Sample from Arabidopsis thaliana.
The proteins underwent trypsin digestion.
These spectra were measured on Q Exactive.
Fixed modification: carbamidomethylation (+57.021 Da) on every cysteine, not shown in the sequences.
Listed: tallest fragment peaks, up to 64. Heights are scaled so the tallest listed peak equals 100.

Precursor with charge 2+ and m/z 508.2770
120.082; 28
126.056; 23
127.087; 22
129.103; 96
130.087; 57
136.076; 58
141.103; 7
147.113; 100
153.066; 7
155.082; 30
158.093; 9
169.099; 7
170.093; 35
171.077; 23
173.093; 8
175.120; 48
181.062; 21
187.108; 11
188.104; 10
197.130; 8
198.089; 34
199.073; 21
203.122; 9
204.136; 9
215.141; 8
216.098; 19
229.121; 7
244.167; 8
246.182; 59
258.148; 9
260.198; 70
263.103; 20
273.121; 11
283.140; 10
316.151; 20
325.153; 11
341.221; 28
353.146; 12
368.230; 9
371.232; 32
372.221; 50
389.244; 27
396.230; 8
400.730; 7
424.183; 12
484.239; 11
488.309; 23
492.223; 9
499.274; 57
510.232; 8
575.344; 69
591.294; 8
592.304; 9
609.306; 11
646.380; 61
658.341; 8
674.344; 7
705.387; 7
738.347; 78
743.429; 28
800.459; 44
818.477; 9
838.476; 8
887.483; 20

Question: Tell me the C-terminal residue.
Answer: Lysine (K).

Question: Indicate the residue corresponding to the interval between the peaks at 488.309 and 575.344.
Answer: Peak-to-peak difference 87.035; matches serine (S), residue mass 87.032.

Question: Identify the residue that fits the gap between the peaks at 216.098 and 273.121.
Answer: Observed 57.023, residue mass 57.021, matched to glycine (G).

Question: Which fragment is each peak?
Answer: 147.113 = y1, 260.198 = y2, 389.244 = y3, 488.309 = y4, 575.344 = y5, 646.380 = y6, 743.429 = y7, 372.221 = y7(2+), 800.459 = y8, 400.730 = y8(2+), 887.483 = y9, 216.098 = b2, 273.121 = b3, 129.103 = y1-H2O, 130.087 = y1-NH3, 371.232 = y3-H2O, 198.089 = b2-H2O, 199.073 = b2-NH3, 353.146 = b4-NH3, 424.183 = b5-NH3, 510.232 = b6-H2O, 609.306 = b7-H2O, 738.347 = b8-H2O, 188.104 = a2, 499.274 = parent-H2O(2+), 127.087 = internal-GP-CO, 141.103 = internal-PA-CO, 155.082 = internal-GP, 169.099 = internal-PA, 187.108 = internal-SV, 229.121 = internal-VE, 258.148 = internal-ASV, 316.151 = internal-SVE, 484.239 = internal-PASVE

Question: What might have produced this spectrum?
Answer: QSGPASVEIK (confidence 0.99)

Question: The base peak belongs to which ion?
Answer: You are looking at y1 at m/z 147.113, which corresponds to the last residue (K), charge 1+.

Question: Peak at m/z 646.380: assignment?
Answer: m/z 646.380 is labelled y6, which refers to the last 6 residues (ASVEIK), charge 1+.